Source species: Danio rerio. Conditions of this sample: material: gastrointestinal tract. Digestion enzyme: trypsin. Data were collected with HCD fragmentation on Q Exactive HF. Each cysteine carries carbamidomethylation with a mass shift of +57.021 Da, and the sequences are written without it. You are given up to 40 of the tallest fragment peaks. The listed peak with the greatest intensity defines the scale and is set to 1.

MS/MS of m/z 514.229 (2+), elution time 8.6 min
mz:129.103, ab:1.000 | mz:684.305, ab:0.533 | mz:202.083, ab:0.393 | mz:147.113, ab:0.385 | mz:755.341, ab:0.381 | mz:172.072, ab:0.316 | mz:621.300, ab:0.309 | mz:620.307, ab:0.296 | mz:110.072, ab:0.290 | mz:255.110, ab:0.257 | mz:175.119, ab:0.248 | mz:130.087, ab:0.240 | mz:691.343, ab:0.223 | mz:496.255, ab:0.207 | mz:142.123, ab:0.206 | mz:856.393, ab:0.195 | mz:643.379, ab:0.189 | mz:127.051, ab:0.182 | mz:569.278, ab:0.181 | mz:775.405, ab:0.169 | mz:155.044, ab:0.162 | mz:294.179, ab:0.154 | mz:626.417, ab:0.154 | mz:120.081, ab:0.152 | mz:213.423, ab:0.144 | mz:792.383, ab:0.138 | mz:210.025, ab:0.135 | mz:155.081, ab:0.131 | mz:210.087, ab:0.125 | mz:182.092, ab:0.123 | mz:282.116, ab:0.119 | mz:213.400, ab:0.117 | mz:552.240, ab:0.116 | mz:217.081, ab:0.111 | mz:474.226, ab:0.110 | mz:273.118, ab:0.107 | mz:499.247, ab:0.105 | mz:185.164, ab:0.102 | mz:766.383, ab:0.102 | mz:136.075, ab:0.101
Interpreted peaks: 129.10 -> y1-18, 684.31 -> y5, 147.11 -> y1, 755.34 -> y6, 172.07 -> b2, 620.31 -> y5-64, 255.11 -> b3-18, 130.09 -> y1-17, 691.34 -> y6-64, 856.39 -> y7, 569.28 -> y4, 155.04 -> b2-17, 294.18 -> y2, 120.08 -> imm. F, 273.12 -> b3
What it could be:
1) GNTADQM(ox)FK [0.99]
PTMs: oxidation on M7
Intensity explained: 53%
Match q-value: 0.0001